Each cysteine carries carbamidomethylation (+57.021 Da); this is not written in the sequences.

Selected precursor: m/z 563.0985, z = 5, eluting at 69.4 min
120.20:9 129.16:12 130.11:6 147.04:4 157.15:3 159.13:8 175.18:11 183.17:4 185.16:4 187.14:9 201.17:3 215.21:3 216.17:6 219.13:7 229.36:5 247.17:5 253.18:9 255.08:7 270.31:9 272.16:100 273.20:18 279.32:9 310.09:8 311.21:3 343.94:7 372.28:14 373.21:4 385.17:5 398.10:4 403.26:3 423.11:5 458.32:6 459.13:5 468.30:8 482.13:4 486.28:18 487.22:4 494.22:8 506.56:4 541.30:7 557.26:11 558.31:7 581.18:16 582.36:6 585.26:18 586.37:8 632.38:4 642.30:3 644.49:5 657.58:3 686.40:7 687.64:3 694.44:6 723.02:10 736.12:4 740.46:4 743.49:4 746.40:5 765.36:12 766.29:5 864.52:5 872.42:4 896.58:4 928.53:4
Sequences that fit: {"LRDTVTGEESKLDVTGVFVAIGHDPR": 0.99}
Modified residues: none; Molecular formula: C122H199N35O41; Theoretical neutral mass: 2810.4563 Da; Error: -0.1 ppm; Bond coverage: 14 of 25; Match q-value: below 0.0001; Organism: Mycolicibacterium smegmatis; Neutral mass: 2810.456 Da; Residues the ladder does not order: L1-R2, E9-D13, V14-F18, G22-D24
Explained peaks:
* 120.20 = Imm-F
* 157.15 = y1-H2O
* 175.18 = y1
* 253.18 = b2-NH3
* 270.31 = b2
* 272.16 = y2
* 372.28 = b7++
* 385.17 = b3
* 468.30 = b4-H2O
* 486.28 = b4
* 487.22 = b4 M+1
* 557.26 = a5
* 581.18 = y5
* 582.36 = y5 M+1
* 585.26 = b5
* 586.37 = b5 M+1
* 686.40 = b6
* 694.44 = y6
* 723.02 = b13++
* 743.49 = b7
* 765.36 = y7
* 766.29 = y7 M+1
* 864.52 = y8
* 872.42 = b8

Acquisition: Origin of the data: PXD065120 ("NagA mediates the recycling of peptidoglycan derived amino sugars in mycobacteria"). The sample comes from Mycolicibacterium smegmatis. Sample details: material: whole cells; medium: Middlebrook 7H9; time: mid-exponential phase (OD600 0.8); genotype: wild type. Protease: trypsin. The peptides were measured on Orbitrap Fusion. Fragment masses are of low resolution, good to about 0.5 m/z.